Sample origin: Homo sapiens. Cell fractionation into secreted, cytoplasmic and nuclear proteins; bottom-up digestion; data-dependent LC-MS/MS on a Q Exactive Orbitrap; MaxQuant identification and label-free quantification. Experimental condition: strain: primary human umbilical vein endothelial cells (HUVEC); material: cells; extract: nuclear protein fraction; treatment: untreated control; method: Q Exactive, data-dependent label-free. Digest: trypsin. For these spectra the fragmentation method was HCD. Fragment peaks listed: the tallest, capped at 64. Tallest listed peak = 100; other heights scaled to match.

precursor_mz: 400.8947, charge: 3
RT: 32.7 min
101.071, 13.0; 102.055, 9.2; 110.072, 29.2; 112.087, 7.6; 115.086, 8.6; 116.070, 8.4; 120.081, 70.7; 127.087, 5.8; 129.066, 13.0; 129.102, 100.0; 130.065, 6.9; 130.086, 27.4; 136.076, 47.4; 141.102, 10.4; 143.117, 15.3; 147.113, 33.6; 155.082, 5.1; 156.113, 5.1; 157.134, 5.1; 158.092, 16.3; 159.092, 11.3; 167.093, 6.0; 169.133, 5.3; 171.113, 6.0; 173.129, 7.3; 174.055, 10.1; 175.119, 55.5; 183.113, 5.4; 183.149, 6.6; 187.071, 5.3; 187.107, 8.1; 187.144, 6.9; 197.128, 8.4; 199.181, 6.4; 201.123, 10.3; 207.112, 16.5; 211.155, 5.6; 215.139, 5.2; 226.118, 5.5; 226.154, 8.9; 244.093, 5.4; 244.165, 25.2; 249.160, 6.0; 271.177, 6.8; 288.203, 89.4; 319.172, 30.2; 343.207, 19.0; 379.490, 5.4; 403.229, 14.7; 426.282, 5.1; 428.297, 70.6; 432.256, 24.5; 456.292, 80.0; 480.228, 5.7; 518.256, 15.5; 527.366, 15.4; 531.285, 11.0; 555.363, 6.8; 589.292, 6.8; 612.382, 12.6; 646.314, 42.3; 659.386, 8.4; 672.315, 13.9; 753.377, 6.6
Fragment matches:
175.119  y1 +R
288.203  y2 +L
403.229  y3 +D
518.256  y4 +D
589.292  y5 +A
646.314  y6 +G
343.207  b3 +RVS
456.292  b4 +L
555.363  b5 +V
612.382  b6 +G
158.092  y1-NH3
271.177  y2-NH3
120.081  b2-NH3(2+)
428.297  a4
527.366  a5
244.093  internal GAD
112.087  imm. R-NH3
Interpretation: RVSLVGADDLR (high)
PTMs: none | From protein: Protein scribble homolog (SCRIB, Q14160) | Position in protein: 1376-1386 | Organism: Homo sapiens | Residues whose order the peaks leave open: R1-S3